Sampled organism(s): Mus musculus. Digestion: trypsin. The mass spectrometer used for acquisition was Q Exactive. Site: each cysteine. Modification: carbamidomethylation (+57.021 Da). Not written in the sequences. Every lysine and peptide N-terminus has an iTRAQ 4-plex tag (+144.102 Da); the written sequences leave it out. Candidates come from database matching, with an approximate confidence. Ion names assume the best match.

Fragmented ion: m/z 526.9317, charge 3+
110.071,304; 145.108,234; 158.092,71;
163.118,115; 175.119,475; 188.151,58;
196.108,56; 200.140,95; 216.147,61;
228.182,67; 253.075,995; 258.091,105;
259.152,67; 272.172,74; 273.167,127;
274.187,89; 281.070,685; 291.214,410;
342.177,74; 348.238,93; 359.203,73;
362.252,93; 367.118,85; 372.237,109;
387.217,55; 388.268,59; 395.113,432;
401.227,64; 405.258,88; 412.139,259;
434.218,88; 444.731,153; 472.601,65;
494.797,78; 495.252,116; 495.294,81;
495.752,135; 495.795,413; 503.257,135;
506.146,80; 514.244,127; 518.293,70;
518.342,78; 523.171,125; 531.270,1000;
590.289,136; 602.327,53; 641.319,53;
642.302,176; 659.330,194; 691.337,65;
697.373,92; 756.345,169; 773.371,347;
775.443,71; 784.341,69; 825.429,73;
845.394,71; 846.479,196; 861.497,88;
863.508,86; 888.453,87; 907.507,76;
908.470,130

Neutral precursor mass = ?
The value is 1577.773 Da, the product of (m/z − 1.00728) and 3.

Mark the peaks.
y1 175.119; y3 359.203; y5 503.257; y6 590.289; y7 691.337; b3++ 272.172; b5++ 387.217; b6 888.453; b6++ 444.731; b7++ 495.252; b11++ 659.330; y1-NH3 158.092; y3-NH3 342.177; cleaved tag 145.108; b7++ 13C 495.752

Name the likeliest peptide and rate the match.
RLETEDTSGSPSR
Confidence: 99%
Alternatives: none

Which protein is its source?
Lamin-B2 (Lmnb2, P21619), residues 418 to 430.

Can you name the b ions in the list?
b3, b5, b6, b7 and b11.